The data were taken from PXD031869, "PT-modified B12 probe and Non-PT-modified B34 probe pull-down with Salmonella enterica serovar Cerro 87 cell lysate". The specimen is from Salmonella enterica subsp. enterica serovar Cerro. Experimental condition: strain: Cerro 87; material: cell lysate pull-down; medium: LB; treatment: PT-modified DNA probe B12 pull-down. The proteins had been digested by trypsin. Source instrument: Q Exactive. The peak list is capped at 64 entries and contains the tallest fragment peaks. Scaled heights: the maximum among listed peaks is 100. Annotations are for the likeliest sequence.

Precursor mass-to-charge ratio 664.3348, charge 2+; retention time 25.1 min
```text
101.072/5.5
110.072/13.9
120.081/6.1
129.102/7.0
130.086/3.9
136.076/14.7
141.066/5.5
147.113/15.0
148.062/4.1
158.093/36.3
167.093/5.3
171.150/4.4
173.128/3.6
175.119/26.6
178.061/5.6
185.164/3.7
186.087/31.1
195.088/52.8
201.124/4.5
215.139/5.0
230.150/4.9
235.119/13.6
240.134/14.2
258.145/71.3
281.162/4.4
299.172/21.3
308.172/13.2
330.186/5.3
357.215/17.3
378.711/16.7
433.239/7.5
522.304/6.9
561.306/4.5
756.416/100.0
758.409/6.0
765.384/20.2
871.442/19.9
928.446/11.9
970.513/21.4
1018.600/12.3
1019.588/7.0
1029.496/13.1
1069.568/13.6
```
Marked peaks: 147.113 y(1); 433.239 y(4); 561.306 y(5); 765.384 y(7); 928.446 y(8); 1029.496 y(9); 186.087 b(2); 299.172 b(3); 129.102 y(1)-H2O; 130.086 y(1)-NH3; 258.145 y(2)-NH3; 281.162 b(3)-H2O; 158.093 a(2); 101.072 imm Q; 120.081 imm F; 136.076 imm Y
Match: NALTYGFQSAQK
Est. probability: 0.99
Competing matches: nothing close
Mods: none
Calculated mass: 1326.6568 Da
Matched intensity: 40%
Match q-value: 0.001
Order taken from the database: N1-A2, G6-F7, S9-Q11